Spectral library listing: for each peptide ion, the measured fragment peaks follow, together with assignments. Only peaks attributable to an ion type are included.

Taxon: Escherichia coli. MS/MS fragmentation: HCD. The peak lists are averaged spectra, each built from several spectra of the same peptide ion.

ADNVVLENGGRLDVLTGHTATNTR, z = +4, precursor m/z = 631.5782
> 175.119(33) (y1)
> 185.165(49) (internal-VL-CO)
> 186.124(53) (internal-NV-CO)
> 187.071(42) (b2)
> 195.087(11) (internal-GH)
> 199.144(8) (internal-VV)
> 213.159(23) (internal-VL)
> 214.118(24) (internal-NV)
> 215.139(17) (internal-LT)
> 230.077(27) (internal-DN)
> 243.133(12) (internal-LE)
> 273.119(10) (a3)
> 283.103(12) (b3-H2O)
> 301.114(93) (b3)
> 313.186(11) (internal-NVV)
> 329.145(12) (internal-DNV)
> 372.187(50) (a4)
> 391.698(25) (y7-H2O++)
> 400.182(37) (b4)
> 400.703(28) (y7++)
> 420.209(15) (y8-H2O++)
> 429.215(15) (y8++)
> 479.738(18) (y9++)
> 491.256(18) (y4)
> 499.252(9) (b5)
> 562.294(59) (y5)
> 585.814(15) (y11++)
> 663.341(100) (y6)
> 675.686(56) (y19+++)
> 708.709(60) (y20+++)
> 800.399(21) (y7)
> 857.422(37) (y8)
> 891.963(25) (y17++)
> 940.459(9) (y9-H2O)
> 947.974(17) (y18-NH3++)
> 956.486(40) (y18++)
> 958.469(38) (y9)
> 1013.026(31) (y19++)
Match probability: 0.99

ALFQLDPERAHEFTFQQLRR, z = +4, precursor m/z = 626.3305
> 175.119(23) (y1)
> 185.128(20) (b2)
> 233.164(22) (internal-LF-CO)
> 261.159(7) (internal-LF)
> 276.134(31) (internal-FQ)
> 332.196(4) (b3)
> 530.289(4) (y12+++)
> 548.307(11) (y8++)
> 580.306(6) (y18++++)
> 605.651(100) (y14+++)
> 612.823(4) (y9++)
> 643.992(9) (y15+++)
> 681.688(25) (y16+++)
> 716.874(4) (y11++)
> 720.343(4) (internal-PERAHE)
> 724.375(23) (y17+++)
> 773.397(43) (y18+++)
> 899.460(7) (y14-NH3++)
Match probability: 0.99

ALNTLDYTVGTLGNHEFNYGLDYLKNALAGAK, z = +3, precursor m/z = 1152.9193
> 275.173(18) (y3)
> 299.174(28) (b3)
> 346.212(23) (y4)
> 382.211(38) (b4-H2O)
> 400.221(50) (b4)
> 444.212(16) (internal-NTLD)
> 485.311(13) (a5)
> 495.297(24) (b5-H2O)
> 513.305(13) (b5)
> 610.326(13) (b6-H2O)
> 628.336(18) (b6)
> 644.379(25) (y7)
> 772.478(21) (y8)
> 774.376(14) (b7-NH3)
> 791.411(14) (b7)
> 874.436(13) (b8-H2O)
> 1012.522(13) (y18++)
> 1048.626(36) (y10)
> 1098.060(33) (y20++)
> 1147.585(16) (b21++)
> 1163.648(20) (y11)
> 1205.124(19) (y22++)
> 1224.632(15) (y23-H2O++)
> 1225.131(31) (y23-NH3++)
> 1233.638(100) (y23++)
> 1283.168(44) (y24++)
> 1325.185(17) (y25-NH3++)
> 1406.718(20) (y26-NH3++)
> 1415.226(58) (y26++)
> 1463.737(15) (y27-H2O++)
> 1464.234(33) (b26++)
> 1472.741(98) (y27++)
> 1496.812(15) (y14)
> 1529.283(30) (y28++)
> 1579.800(17) (y29++)
> 1610.860(15) (y15)
> 1684.849(19) (y31-NH3++)
> 1757.931(18) (y16)
Match probability: 0.99